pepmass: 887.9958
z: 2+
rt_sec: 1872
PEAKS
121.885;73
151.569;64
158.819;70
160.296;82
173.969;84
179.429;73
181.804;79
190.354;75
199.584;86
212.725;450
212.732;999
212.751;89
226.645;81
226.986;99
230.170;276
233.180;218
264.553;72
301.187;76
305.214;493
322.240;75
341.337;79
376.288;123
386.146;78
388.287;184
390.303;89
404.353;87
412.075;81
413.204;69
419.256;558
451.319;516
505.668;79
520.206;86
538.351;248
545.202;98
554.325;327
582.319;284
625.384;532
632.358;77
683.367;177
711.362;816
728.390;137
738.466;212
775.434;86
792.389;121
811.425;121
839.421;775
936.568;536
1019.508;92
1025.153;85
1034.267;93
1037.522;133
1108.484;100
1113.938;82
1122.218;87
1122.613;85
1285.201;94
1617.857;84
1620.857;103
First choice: [+304.2071]-NYEQPTISSK[+304.2071]
P(correct): 0.99
Mods: a TMTpro tag on the N-terminus and a TMTpro tag on K10
Formula: C66[13C]14H129N15[15N]4O25
Precursor error: +0.7 ppm
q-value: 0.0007
Measured neutral mass: 1773.977 Da
Order not fixed by the main ion series: P5-T6
Assignments: b3 at 711.362, b4 at 839.421, b1 at 419.256, y6 at 936.568, y3 at 625.384, y1 at 451.319, intact tag at 305.214, a2 at 554.325, b2 at 582.319, y2 at 538.351, y4 at 738.466, a3 at 683.367, b6 at 1037.522, a4 at 811.425, b6-18 at 1019.508

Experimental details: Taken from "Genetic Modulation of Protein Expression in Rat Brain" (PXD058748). Biological source: Rattus norvegicus. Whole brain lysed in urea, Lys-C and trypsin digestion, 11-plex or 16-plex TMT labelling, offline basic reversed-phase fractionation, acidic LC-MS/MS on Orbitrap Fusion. Recorded for this sample: material: whole brain. Digestion was done with trypsin. MS instrument: Orbitrap Fusion | fragmentation: HCD.